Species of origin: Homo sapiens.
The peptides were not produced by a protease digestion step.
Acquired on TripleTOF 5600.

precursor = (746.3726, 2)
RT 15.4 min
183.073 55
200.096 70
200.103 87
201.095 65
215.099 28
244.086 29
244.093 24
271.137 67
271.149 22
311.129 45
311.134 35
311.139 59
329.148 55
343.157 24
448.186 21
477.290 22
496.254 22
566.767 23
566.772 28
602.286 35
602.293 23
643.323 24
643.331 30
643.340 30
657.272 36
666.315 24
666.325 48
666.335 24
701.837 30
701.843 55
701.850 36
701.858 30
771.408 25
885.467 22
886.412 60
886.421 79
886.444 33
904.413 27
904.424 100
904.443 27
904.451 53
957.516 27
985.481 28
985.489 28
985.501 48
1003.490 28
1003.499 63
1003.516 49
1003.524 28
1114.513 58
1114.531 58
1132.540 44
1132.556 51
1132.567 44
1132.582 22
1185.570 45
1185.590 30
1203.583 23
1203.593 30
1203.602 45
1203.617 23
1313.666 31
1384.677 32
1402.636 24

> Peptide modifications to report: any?
Modifications to report: none.

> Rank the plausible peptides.
  EAQKGFQDVEAQAA, high

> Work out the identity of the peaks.
183.07 b2-H2O, 201.10 b2, 271.14 y3-H2O, 311.13 b3-H2O, 329.15 b3, 343.16 y4-NH3, 448.19 internal GFQD, 496.25 b5-H2O, 566.77 b10²⁺, 602.29 b11²⁺, 643.32 b6-H2O, 666.32 b12²⁺, 701.84 b13²⁺, 886.41 b8-H2O, 904.41 b8, 985.48 b9-H2O, 1003.49 b9, 1114.51 b10-H2O, 1132.54 b10, 1185.57 b11-H2O, 1203.58 b11, 1384.68 b13-H2O, 1402.64 b13